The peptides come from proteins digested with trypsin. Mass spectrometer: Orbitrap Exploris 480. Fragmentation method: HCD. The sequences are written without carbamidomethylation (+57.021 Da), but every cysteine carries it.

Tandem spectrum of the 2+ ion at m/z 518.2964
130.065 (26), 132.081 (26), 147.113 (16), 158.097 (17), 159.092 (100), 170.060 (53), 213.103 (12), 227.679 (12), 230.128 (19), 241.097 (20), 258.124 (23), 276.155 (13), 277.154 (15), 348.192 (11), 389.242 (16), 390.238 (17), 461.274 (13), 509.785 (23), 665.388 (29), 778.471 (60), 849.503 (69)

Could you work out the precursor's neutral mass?
By the relation M = (m/z − 1.00728) × 2, M is 1034.578 Da.

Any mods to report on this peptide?
The answer is no.

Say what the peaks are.
- y_1, 147.11
- y_2, 276.16
- y_3, 389.24
- y_5, 665.39
- y_6, 778.47
- y_7, 849.50
- b_2, 258.12
- a_2, 230.13
- precursor-NH3 2+, 509.79
- internal-LY, 277.15
- internal-ALY, 348.19
- internal-LYL, 390.24
- internal-ALYL, 461.27
- imm(W), 159.09

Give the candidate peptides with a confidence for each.
WALYLIEK (very strong)

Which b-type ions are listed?
b2.

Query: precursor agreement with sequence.
Theoretical m/z = 518.2973, thus error = -1.8 ppm.

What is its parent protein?
Tetratricopeptide repeat protein 38 (TTC38, Q5R3I4), residues 258 to 265.

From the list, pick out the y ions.
y1, y2, y3, y5, y6 and y7.